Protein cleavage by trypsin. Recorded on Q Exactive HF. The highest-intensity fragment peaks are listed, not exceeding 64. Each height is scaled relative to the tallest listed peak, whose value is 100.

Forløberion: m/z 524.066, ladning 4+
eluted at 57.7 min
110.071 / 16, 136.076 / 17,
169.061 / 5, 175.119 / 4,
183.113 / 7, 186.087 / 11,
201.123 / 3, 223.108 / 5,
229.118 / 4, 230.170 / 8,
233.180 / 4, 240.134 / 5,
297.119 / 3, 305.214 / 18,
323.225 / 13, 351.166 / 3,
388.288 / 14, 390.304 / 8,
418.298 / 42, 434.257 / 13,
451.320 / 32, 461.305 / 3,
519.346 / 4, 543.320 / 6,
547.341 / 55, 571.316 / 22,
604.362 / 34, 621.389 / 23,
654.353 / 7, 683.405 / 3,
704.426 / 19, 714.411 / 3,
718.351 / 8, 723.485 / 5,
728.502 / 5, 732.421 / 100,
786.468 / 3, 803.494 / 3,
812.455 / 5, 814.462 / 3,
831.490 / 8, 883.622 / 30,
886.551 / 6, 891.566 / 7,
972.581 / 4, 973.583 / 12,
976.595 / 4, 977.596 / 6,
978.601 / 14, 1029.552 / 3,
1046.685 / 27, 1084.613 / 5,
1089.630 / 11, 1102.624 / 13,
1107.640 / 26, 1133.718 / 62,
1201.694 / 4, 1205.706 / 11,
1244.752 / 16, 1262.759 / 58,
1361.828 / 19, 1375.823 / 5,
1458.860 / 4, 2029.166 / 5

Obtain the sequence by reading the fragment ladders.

The precursor at m/z 524.066 with charge 4+ has a neutral mass of 2092.235 Da.

y-ion series, C-terminus onward, starting at 19.018 (water plus a proton):
y1 451.320: +432.302 = K(+304.21)
y2 883.622: +432.302 = K(+304.21)
y3 1046.685: +163.063 = Y
y4 1133.718: +87.033 = S
y5 1262.759: +129.041 = E
y6 1361.828: +99.069 = V
Difference between MH+ and the last y ion: 731.41 = a gap, left open

The b ladder begins at 1.007 (a proton) and is read from the N-terminus:
b1 418.298: +417.291 = L/I with the terminal +304.21
b2 547.341: +129.043 = E
b3 604.362: +57.021 = G
b4 732.421: +128.059 = Q
b5 831.490: +99.069 = V

Answer: the peptide is [TMTpro]-LEGQVESYK[TMTpro]K[TMTpro], with calculated mass 2092.235 Da. Telling L from I takes more than these masses.

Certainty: 0.99
Annotated peaks: 136.076: Y immonium | 186.087: internal-GQ | 201.123: internal-VE-CO | 229.118: internal-VE | 305.214: intact tag | 390.304: a1 | 418.298: b1 | 451.320: y1 | 519.346: a2 | 547.341: b2 | 604.362: b3 | 683.405: internal-SYK[TMTpro] | 704.426: a4 | 714.411: b4-H2O | 732.421: b4 | 803.494: a5 | 814.462: b5-NH3 | 831.490: b5 | 883.622: y2 | 1029.552: b7-H2O | 1046.685: y3 | 1133.718: y4 | 1244.752: y5-H2O | 1262.759: y5 | 1361.828: y6